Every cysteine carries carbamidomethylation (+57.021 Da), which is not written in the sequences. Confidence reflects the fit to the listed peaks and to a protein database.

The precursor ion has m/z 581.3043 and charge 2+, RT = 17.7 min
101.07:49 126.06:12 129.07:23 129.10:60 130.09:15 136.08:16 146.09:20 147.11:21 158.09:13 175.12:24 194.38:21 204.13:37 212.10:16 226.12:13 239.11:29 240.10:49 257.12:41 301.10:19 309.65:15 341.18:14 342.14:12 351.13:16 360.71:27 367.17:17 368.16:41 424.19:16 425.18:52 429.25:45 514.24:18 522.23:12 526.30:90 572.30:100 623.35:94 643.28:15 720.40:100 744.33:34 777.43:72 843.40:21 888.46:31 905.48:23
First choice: QQQGPPPPQGK, probability 0.99
PTMs: none; Calculated monoisotopic mass: 1160.5938 Da; Error: +0.2 ppm; Share of listed intensity explained: 77%; Protein match: Salivary acidic proline-rich phosphoprotein 1/2 (PRH1, P02810); Neutral mass: 1160.594 Da; Residues the ladder does not order: P8-Q9
Ion assignments:
| m/z | ion |
|---|---|
| 101.07 | a1 |
| 129.10 | y1-18 |
| 130.09 | y1-17 |
| 147.11 | y1 |
| 204.13 | y2 |
| 226.12 | int. PQ |
| 239.11 | b2-18 |
| 240.10 | b2-17 |
| 257.12 | b2 |
| 360.71 | y7(2+) |
| 367.17 | b3-18 |
| 368.16 | b3-17 |
| 424.19 | b4-18 |
| 425.18 | b4-17 |
| 429.25 | y4 |
| 522.23 | b5-17 |
| 526.30 | y5 |
| 572.30 | p-18(2+) |
| 623.35 | y6 |
| 720.40 | y7 |
| 777.43 | y8 |
| 888.46 | y9-17 |
| 905.48 | y9 |

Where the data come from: Material from Homo sapiens was analysed. The sample: material: saliva; clinical group: healthy; fraction: 7. Fragmentation technique: HCD.